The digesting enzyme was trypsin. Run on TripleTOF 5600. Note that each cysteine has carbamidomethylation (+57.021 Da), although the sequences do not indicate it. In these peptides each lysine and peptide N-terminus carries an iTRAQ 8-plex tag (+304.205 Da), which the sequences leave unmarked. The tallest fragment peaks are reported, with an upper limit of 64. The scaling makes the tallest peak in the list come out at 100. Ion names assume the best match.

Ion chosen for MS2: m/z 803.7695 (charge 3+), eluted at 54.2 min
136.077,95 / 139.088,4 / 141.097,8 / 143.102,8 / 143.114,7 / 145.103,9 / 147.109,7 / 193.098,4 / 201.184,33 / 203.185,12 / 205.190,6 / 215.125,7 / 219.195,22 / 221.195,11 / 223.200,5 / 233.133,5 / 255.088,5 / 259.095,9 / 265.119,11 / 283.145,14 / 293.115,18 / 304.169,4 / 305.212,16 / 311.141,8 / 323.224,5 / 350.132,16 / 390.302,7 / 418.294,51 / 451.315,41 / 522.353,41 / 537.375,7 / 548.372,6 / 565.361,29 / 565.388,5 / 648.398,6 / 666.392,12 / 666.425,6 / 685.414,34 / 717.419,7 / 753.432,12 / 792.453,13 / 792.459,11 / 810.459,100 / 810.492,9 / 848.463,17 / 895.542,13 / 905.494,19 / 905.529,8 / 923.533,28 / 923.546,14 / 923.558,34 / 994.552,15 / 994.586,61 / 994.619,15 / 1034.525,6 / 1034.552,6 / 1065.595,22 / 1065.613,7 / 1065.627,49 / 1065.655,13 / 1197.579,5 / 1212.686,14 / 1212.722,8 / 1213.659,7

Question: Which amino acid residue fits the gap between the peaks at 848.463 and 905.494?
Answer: Subtraction gives 57.031, which matches the residue mass of glycine (G) (57.021).

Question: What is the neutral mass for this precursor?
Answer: 2408.287 Da, i.e. (m/z − 1.00728) × 3.

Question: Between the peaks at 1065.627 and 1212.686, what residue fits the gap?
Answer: The gap comes to 147.059. The residue that fits is phenylalanine (F), residue mass 147.068.

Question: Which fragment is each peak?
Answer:
451.315	y1
522.353	y2
685.414	y3
848.463	y4
905.494	y5
1034.552	y6
418.294	b1
565.361	b2
753.432	b4
810.459	b5
923.546	b6
994.586	b7
1065.627	b8
1212.686	b9
648.398	b3-H2O
792.459	b5-H2O
905.529	b6-H2O
390.302	a1
537.375	a2
350.132	int. YEG
136.077	imm Y
305.212	tag ion

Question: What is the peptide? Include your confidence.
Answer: LFTSGIAAFYEGYYAK
ID confidence: 99%

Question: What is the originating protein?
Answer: monodehydroascorbate reductase (NADH) (Ahy_A02g005596, A0A445E7N6), residues 201 to 216.